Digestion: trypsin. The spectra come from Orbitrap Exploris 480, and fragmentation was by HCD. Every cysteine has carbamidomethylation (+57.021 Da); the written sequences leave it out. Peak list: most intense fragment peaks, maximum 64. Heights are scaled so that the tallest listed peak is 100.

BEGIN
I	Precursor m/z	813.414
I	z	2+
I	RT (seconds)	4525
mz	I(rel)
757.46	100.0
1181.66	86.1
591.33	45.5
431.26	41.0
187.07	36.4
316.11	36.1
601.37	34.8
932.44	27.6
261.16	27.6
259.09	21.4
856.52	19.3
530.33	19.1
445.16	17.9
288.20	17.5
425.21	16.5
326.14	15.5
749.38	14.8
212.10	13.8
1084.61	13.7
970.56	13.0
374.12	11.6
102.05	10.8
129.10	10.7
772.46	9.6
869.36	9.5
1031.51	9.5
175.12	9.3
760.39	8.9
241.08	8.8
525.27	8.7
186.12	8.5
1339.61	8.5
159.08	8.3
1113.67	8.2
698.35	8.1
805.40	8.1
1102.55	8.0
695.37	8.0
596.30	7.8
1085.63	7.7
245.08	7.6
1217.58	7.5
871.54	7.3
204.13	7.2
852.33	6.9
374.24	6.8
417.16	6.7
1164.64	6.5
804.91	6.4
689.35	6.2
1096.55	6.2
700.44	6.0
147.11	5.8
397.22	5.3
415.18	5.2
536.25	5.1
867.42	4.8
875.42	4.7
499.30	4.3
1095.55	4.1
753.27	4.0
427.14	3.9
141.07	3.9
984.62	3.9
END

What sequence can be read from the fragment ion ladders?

Neutral precursor mass: 1624.813 Da, from m/z 813.414 at charge 2+.

From the C-terminus, the y series, with water plus one proton (19.018) as its origin:
y1 147.11: +128.09 = K
y2 204.13: +57.02 = G
y3 261.16: +57.03 = G
y4 374.24: +113.08 = L/I
y5 431.26: +57.02 = G
y6 530.33: +99.07 = V
y7 601.37: +71.04 = A
y8 700.44: +99.07 = V
y9 757.46: +57.02 = G
y10 856.52: +99.06 = V
y11 970.56: +114.04 = N
y12 1084.61: +114.05 = N
y13 1181.66: +97.05 = P
Delta mass, final y ion to intact peptide (MH+): 444.16 = unidentified residues

b ladder (N-terminus first), start = proton (1.007):
b? 187.07: +186.06 = possibly W, or A + D, or E + G (order not shown)
b? 316.11: +129.04 = E
b? 445.16: +129.05 = E
b? 869.36: +424.20 = unidentified residues

Partial sequence: <186.06>EEPNNVGVAVGLGGK. L = Leu or Ile.

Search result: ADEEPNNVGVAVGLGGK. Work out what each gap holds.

186.06 = AD (calculated 186.064)
Its calculated mass is 1624.806 Da, and the precursor gives 1624.813.

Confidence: 0.99
Fragment ions:
147.11 y1
204.13 y2
261.16 y3
374.24 y4
431.26 y5
530.33 y6
601.37 y7
700.44 y8
757.46 y9
856.52 y10
970.56 y11
1084.61 y12
1181.66 y13
591.33 y13(2+)
187.07 b2
316.11 b3
445.16 b4
869.36 b8
129.10 y1-18
186.12 y2-18
1164.64 y13-17
427.14 b4-18
753.27 b7-17
852.33 b8-17
159.08 a2
417.16 a4
212.10 int. PN
241.08 int. EE-18
245.08 int. DE
259.09 int. EE
326.14 int. PNN
374.12 int. DEE
425.21 int. PNNV
102.05 imm. E